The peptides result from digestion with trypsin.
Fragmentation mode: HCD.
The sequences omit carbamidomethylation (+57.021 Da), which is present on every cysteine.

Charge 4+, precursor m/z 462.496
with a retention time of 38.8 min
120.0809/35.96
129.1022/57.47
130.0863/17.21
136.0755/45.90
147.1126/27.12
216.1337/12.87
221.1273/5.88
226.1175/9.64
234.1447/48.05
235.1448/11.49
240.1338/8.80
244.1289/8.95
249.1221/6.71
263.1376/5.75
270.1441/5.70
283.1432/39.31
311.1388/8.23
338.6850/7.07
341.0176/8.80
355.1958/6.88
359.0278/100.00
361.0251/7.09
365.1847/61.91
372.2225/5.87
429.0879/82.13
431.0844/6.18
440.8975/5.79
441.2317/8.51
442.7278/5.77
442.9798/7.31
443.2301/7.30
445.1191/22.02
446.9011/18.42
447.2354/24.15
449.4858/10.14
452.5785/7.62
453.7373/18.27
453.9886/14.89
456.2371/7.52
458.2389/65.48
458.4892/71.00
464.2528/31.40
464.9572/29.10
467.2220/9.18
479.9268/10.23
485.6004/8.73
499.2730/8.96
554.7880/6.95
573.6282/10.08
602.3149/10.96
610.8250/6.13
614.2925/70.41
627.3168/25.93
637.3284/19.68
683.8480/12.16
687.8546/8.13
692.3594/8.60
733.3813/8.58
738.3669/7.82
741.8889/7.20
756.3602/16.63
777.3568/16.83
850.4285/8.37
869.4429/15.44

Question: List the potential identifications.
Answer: KDKTTFEKLEYVMSK
ID confidence: high

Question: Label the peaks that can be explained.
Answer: 458.4892: precursor-NH3(4+) iso1; 458.2389: precursor-NH3(4+); 365.1847: y3; 129.1022: y1-H2O; 234.1447: y2; 136.0755: Imm-Y; 120.0809: Imm-F; 464.2528: y4; 147.1126: y1; 627.3168: y5; 637.3284: y10(2+); 130.0863: y1-NH3; 756.3602: y6; 869.4429: y7; 216.1337: a2; 683.8480: b11-NH3(2+); 235.1448: internal YV-CO; 602.3149: b10-NH3(2+); 573.6282: y14(3+); 226.1175: b2-H2O; 499.2730: y8(2+); 244.1289: b2; 692.3594: b11(2+); 733.3813: b12-NH3(2+); 850.4285: b7; 687.8546: y11(2+); 741.8889: b12(2+); 554.7880: y9-H2O(2+); 355.1958: b3-NH3; 249.1221: internal TF; 610.8250: b10(2+); 221.1273: internal TF-CO; 372.2225: b3; 263.1376: internal YV